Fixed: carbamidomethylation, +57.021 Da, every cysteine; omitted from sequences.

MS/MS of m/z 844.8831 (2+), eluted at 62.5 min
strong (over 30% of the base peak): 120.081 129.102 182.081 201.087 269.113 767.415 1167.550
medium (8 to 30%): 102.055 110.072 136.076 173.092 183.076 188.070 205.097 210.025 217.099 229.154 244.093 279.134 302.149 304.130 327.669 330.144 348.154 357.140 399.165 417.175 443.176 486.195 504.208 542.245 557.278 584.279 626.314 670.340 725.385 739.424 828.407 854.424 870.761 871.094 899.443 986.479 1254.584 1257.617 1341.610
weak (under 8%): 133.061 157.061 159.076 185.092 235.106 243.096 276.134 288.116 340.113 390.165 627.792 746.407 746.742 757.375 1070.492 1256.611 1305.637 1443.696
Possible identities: {"EAFSSPSEEVKSAASY": 0.99}
Modifications: none
Formula: C73H109N17O29
Calculated monoisotopic mass: 1687.7577 Da
Precursor error: -3.6 ppm
Explained intensity: 56%
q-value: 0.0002
Protein: Cullin-associated NEDD8-dissociated protein 1 (CAND1, Q86VP6)
Position in protein: 863-878
Measured neutral mass: 1687.752 Da
Residues the ladder does not order: E1-A2, S7-E8, K11-A14
Identified fragments:
mz,ion
102.055,a1
120.081,Imm-F
136.076,Imm-Y
159.076,internal SA
173.092,a2
182.081,y1
183.076,b2-H2O
185.092,internal SP
201.087,b2
217.099,internal FS-H2O
235.106,internal FS
269.113,y2
330.144,b3-H2O
348.154,b3
417.175,b4-H2O
443.176,internal PSEE
504.208,b5-H2O
542.245,internal PSEEV
584.279,y11++
626.314,y6
627.792,y12++
670.340,internal PSEEVK
725.385,y7
854.424,y8
1070.492,y10
1167.550,y11
1254.584,y12
1341.610,y13

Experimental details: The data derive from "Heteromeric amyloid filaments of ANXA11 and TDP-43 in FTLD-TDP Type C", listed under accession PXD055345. The origin of the sample is Homo sapiens. The protease used was chymotrypsin. Recorded with HCD fragmentation (instrument: Q Exactive Plus).